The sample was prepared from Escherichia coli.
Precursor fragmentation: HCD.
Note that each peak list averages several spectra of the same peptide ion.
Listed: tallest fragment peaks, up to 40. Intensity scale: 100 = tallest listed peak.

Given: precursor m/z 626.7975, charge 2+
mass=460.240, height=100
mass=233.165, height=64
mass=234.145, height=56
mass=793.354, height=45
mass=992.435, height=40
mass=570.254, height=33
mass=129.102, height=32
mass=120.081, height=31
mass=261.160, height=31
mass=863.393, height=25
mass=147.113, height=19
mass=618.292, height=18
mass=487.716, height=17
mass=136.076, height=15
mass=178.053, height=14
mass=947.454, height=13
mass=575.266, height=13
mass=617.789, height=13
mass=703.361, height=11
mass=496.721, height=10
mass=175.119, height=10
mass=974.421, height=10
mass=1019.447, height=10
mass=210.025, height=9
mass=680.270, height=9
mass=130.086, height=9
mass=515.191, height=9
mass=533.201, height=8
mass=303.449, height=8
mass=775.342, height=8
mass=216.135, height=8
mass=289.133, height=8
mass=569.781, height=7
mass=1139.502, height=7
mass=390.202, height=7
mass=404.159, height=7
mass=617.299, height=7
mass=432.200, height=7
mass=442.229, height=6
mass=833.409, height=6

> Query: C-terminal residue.
K, that is, lysine.

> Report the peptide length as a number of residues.
Its length is 10 residues.

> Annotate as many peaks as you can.
147.11 -> y1; 234.15 -> y2; 460.24 -> y4; 575.27 -> y5; 703.36 -> y6; 863.39 -> y7; 432.20 -> y7(2+); 992.44 -> y8; 496.72 -> y8(2+); 1139.50 -> y9; 570.25 -> y9(2+); 261.16 -> b2; 390.20 -> b3; 793.35 -> b6; 1019.45 -> b8; 129.10 -> y1-H2O; 130.09 -> y1-NH3; 216.14 -> y2-H2O; 442.23 -> y4-H2O; 974.42 -> y8-H2O; 487.72 -> y8-H2O(2+); 775.34 -> b6-H2O; 233.17 -> a2; 617.79 -> prec-H2O(2+); 289.13 -> int. C[Carbamidomethyl]K; 404.16 -> int. C[Carbamidomethyl]KD; 533.20 -> int. EC[Carbamidomethyl]KD; 120.08 -> imm(F); 618.29 -> prec-H2O(2+) 13C

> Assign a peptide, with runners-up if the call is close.
* LFEC[Carbamidomethyl]KDPESK	99%